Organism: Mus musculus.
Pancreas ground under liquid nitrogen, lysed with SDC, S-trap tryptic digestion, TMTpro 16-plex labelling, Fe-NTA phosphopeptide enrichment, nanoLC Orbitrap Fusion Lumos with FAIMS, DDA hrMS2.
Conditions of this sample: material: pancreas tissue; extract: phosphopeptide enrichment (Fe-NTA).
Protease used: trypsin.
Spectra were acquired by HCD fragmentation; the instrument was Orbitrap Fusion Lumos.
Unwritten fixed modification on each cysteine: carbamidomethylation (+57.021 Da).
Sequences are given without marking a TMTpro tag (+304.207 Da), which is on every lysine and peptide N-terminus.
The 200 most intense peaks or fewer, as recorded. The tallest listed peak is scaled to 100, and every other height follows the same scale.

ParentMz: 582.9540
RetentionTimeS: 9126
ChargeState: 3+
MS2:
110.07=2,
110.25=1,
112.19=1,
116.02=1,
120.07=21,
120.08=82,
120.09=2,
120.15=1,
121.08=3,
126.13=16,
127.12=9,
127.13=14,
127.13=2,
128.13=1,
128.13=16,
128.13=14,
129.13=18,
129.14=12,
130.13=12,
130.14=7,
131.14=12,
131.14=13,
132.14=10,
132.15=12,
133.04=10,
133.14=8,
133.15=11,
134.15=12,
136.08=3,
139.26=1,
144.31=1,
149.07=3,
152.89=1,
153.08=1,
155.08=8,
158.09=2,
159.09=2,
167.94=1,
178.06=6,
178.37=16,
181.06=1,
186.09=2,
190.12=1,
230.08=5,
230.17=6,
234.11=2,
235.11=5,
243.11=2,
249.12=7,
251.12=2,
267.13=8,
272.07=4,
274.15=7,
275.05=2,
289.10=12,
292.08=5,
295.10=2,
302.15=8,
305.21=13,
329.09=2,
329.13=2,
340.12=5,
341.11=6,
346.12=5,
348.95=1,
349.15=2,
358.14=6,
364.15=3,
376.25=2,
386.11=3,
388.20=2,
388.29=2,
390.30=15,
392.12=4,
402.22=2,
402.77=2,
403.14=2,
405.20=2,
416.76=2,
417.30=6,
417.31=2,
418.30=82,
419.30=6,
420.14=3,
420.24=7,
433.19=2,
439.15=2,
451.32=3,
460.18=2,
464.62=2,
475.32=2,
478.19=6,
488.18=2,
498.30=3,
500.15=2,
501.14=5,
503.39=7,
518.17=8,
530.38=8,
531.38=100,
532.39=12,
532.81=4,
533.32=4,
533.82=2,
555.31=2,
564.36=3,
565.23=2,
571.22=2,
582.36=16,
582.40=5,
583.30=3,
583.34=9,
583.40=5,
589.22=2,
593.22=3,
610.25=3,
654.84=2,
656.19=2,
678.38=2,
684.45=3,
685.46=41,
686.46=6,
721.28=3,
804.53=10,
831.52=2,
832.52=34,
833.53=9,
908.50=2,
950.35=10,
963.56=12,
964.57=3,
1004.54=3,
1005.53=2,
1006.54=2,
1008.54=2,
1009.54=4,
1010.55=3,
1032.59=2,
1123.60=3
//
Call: IIPGFMCQGGDFT
ID confidence: 0.99
PTMs: only the fixed ones | Calculated mass: 1745.8442 Da | Precursor error: -2.3 ppm | Share of listed intensity explained: 74% | Order not shown by the fragments: P3-G4, Q8-D11
Fragment annotation:
- y1, 120.07
- y2, 267.13
- b1, 418.30
- b2, 531.38
- b4, 685.46
- b5, 832.52
- b6, 963.56
- b7, 1123.60
- y2-18, 249.12
- y3-18, 364.15
- y5-18, 478.19
- a1, 390.30
- a2, 503.39
- a5, 804.53
- internal-PG, 155.08
- internal-QG-28, 158.09
- internal-QG, 186.09
- internal-GGD, 230.08
- internal-QGG, 243.11
- internal-CQ, 289.10
- internal-MC, 292.08
- internal-PGF, 302.15
- internal-CQG, 346.12
- internal-QGGD, 358.14
- internal-CQGG, 403.14
- internal-MCQ, 420.14
- internal-PGFM, 433.19
- internal-FMC, 439.15
- internal-PGFMC, 593.22
- internal-PGFMCQ, 721.28
- F immonium, 120.08
- C(cam) immonium, 133.04
- tag ion, 305.21
- reporter ion, 126.13
- reporter ion, 127.12
- reporter ion, 127.13
- reporter ion, 127.13
- reporter ion, 128.13
- reporter ion, 128.13
- reporter ion, 128.13
- reporter ion, 129.13
- reporter ion, 129.14
- reporter ion, 130.13
- reporter ion, 130.14
- reporter ion, 131.14
- reporter ion, 131.14
- reporter ion, 132.14
- reporter ion, 132.15
- reporter ion, 133.14
- reporter ion, 133.15
- reporter ion, 134.15
- F immonium iso1, 121.08
- b1 iso1, 419.30
- b2 iso1, 532.39
- b4 iso1, 686.46
- b5 iso1, 833.53
- b6 iso1, 964.57